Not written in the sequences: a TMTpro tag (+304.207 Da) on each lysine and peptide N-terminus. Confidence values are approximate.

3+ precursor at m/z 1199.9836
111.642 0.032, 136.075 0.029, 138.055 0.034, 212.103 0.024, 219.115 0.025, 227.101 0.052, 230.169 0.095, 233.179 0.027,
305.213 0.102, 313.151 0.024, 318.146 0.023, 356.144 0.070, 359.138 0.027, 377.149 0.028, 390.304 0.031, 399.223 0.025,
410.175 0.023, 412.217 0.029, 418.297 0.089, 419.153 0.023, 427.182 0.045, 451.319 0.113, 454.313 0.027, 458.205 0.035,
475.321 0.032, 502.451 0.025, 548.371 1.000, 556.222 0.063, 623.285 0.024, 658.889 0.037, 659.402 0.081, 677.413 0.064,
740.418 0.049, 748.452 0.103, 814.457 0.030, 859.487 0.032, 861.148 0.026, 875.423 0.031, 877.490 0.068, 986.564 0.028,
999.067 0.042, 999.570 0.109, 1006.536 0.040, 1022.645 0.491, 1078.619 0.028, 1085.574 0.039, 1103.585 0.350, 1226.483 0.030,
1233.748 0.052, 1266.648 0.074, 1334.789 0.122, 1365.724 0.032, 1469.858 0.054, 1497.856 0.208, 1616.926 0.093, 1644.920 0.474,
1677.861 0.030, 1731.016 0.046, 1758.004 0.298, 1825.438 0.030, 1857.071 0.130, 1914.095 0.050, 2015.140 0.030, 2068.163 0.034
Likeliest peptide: LGKDPNTYFIVGTAM(ox)VYPEEAEPK (confidence 99%)
Chemical formula: C146[13C]21H260N30[15N]6O48S | Calculated mass: 3596.9258 Da | Mass error: +0.9 ppm | Matched intensity: 87% | From protein: DNA damage-binding protein 1 (Ddb1, Q3U1J4) | Location: 821-844 | Species: Mus musculus
Peak labels:
111.642 0.032 none, 136.075 0.029 imm(Y), 138.055 0.034 none, 212.103 0.024 int. PN, 219.115 0.025 none, 227.101 0.052 int. PE, 230.169 0.095 none, 233.179 0.027 none,
305.213 0.102 whole tag, 313.151 0.024 int. PNT, 318.146 0.023 int. AM(ox)V, 356.144 0.070 int. PEE, 359.138 0.027 none, 377.149 0.028 int. GTAM(ox), 390.304 0.031 a1, 399.223 0.025 none,
410.175 0.023 int. M(ox)VY, 412.217 0.029 none, 418.297 0.089 b1, 419.153 0.023 none, 427.182 0.045 int. PEEA, 451.319 0.113 y1, 454.313 0.027 b3^2, 458.205 0.035 none,
475.321 0.032 b2, 502.451 0.025 none, 548.371 1.000 y2, 556.222 0.063 int. PEEAE, 623.285 0.024 int. PNTYF, 658.889 0.037 b7-H2O^2, 659.402 0.081 y3-H2O, 677.413 0.064 y3,
740.418 0.049 b8-H2O^2, 748.452 0.103 y4, 814.457 0.030 b9-NH3^2, 859.487 0.032 y5-H2O, 861.148 0.026 none, 875.423 0.031 none, 877.490 0.068 y5, 986.564 0.028 none,
999.067 0.042 b13-H2O^2, 999.570 0.109 none, 1006.536 0.040 y6, 1022.645 0.491 b4, 1078.619 0.028 none, 1085.574 0.039 y7-H2O, 1103.585 0.350 y7, 1226.483 0.030 none,
1233.748 0.052 b6, 1266.648 0.074 y8, 1334.789 0.122 b7, 1365.724 0.032 y9, 1469.858 0.054 a8, 1497.856 0.208 b8, 1616.926 0.093 a9, 1644.920 0.474 b9,
1677.861 0.030 y13-CH4SO, 1731.016 0.046 none, 1758.004 0.298 b10, 1825.438 0.030 none, 1857.071 0.130 b11, 1914.095 0.050 b12, 2015.140 0.030 b13, 2068.163 0.034 b14-H2O

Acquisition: The sample was sourced from Mus musculus. Sample details: strain: C57BL/6J; genotype: wild type; mixed in run: ages 6, 15, 24 and 30 months. Peptides were generated by digestion with trypsin. Source instrument: Orbitrap Fusion Lumos.